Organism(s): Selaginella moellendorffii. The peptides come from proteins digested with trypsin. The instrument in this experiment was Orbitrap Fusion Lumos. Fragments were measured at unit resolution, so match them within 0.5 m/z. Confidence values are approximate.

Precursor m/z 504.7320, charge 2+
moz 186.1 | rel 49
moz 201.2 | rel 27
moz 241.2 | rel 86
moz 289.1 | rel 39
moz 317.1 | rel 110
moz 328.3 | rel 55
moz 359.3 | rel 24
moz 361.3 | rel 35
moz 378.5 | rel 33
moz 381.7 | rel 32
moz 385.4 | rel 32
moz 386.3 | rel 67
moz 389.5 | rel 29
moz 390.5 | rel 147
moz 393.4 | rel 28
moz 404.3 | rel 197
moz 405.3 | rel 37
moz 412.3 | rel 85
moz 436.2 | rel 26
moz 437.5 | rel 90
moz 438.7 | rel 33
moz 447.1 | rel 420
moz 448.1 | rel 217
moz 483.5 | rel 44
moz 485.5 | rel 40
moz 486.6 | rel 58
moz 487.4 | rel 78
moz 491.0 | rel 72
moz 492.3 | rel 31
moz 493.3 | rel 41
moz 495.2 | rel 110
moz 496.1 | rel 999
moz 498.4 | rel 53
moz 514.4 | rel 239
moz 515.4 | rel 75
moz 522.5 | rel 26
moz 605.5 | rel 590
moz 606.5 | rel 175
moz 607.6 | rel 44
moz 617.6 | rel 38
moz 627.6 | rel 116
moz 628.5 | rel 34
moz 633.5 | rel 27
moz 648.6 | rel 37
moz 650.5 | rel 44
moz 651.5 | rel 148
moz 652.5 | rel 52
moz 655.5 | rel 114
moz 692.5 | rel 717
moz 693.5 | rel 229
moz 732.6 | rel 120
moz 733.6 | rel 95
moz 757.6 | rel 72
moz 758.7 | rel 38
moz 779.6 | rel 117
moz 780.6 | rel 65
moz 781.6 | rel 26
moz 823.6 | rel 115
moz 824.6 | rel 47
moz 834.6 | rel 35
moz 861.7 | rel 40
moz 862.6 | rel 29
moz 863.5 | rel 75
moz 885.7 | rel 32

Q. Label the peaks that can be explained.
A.
| m/z | ion |
|---|---|
| 361.3 | y3 +GER |
| 605.5 | y5 +PF |
| 692.5 | y6 +S |
| 823.6 | y7 +M |
| 412.3 | y7++ |
| 317.1 | b4 |
| 404.3 | b5 +S |
| 834.6 | b9 |
| 386.3 | b5-H2O |
| 496.1 | parent-H2O++ |
| 405.3 | b5 isotope |
| 606.5 | y5 isotope |
| 693.5 | y6 isotope |
| 824.6 | y7 isotope |

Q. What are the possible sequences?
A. GGAMSPFGER
Conf.: 0.98